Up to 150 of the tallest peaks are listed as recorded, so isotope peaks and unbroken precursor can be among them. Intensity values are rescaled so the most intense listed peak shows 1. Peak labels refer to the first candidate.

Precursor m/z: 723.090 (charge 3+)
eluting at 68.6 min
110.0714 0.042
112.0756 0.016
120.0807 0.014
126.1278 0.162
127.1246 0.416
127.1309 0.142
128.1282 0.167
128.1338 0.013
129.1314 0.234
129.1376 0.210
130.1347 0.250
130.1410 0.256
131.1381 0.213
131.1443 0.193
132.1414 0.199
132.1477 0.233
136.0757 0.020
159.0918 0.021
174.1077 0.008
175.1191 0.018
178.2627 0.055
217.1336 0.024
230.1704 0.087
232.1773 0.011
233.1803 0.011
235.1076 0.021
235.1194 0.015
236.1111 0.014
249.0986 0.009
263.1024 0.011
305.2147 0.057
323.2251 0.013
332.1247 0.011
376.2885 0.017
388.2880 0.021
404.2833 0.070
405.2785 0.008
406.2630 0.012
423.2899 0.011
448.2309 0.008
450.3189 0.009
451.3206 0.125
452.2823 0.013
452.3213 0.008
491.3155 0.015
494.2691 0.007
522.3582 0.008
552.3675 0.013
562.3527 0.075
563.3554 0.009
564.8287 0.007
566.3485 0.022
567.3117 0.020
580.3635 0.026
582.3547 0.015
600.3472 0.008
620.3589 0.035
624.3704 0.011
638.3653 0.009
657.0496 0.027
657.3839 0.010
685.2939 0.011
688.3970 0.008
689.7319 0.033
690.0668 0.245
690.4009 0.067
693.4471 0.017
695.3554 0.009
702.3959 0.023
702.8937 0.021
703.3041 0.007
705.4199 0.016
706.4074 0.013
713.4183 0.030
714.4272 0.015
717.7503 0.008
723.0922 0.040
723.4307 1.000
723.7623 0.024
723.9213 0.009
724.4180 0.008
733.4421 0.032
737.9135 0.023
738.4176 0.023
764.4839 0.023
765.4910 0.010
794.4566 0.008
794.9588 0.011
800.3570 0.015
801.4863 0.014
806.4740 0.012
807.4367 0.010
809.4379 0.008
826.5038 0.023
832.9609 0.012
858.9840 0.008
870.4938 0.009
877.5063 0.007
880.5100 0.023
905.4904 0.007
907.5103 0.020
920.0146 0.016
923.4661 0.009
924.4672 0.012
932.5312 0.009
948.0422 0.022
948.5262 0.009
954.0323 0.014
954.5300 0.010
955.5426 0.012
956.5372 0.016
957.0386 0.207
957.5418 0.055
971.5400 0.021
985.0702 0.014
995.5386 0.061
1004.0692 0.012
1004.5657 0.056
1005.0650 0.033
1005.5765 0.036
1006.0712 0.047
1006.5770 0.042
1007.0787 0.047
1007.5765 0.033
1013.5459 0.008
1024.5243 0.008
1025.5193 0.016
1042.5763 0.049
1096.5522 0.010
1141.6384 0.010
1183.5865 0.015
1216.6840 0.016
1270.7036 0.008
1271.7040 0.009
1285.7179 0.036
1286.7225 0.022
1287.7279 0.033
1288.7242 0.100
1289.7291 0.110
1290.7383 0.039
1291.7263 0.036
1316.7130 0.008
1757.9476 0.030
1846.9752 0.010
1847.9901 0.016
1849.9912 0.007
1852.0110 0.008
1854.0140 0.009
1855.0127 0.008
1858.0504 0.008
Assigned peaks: 451.3206 = y1 +K[+304.2071], 580.3635 = y2 +E, 693.4471 = y3 +L, 764.4839 = y4 +A, 452.2823 = b1 +[+304.2071]-F, 567.3117 = b2 +D, 564.8287 = b4(2+) +K[+304.2071]E, 638.3653 = b5(2+) +F, 702.3959 = b6(2+) +Q, 737.9135 = b7(2+) +A, 794.4566 = b8(2+) +L, 858.9840 = b9(2+) +E, 562.3527 = y2-H2O, 723.0922 = precursor(3+), 120.0807 = immonium F, 305.2147 = intact tag, 126.1278 = tag reporter, 127.1246 = tag reporter, 127.1309 = tag reporter, 128.1282 = tag reporter, 128.1338 = tag reporter, 129.1314 = tag reporter, 129.1376 = tag reporter, 130.1347 = tag reporter, 130.1410 = tag reporter, 131.1381 = tag reporter, 131.1443 = tag reporter, 132.1414 = tag reporter, 132.1477 = tag reporter, 452.3213 = y1+i, 563.3554 = y2-H2O+i, 702.8937 = b6(2+)+i, 738.4176 = b7(2+)+i, 765.4910 = y4+i, 794.9588 = b8(2+)+i
Suggested sequence: [+304.2071]-FDK[+304.2071]EFQALEK[+304.2071], probability 90%
Mods: a TMTpro tag on the N-terminus, a TMTpro tag on K3 and a TMTpro tag on K10
Elemental formula: C82[13C]21H162N16[15N]6O27
Monoisotopic mass: 2166.2506 Da
Intensity explained: 46%
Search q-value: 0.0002
Protein: Nucleosome assembly protein 1-like 5 (Nap1l5, Q9JJF0)
Location: 85-94
Order taken from the database: K3-E4
Further peaks fit a co-eluting peptide: [+304.2071]-VSELFDK[+304.2071] (2+, m/z 723.43): 491.3155 = b2, 566.3485 = y2, 620.3589 = b3, 713.4183 = y3, 733.4421 = b4, 826.5038 = y4, 880.5100 = b5, 955.5426 = y5, 995.5386 = b6, 1042.5763 = y6

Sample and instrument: The sample was sourced from Mus musculus. Sample conditions: material: heart. enzyme=trypsin. The mass spectrometer used was Orbitrap Fusion Lumos, with HCD as the fragmentation method.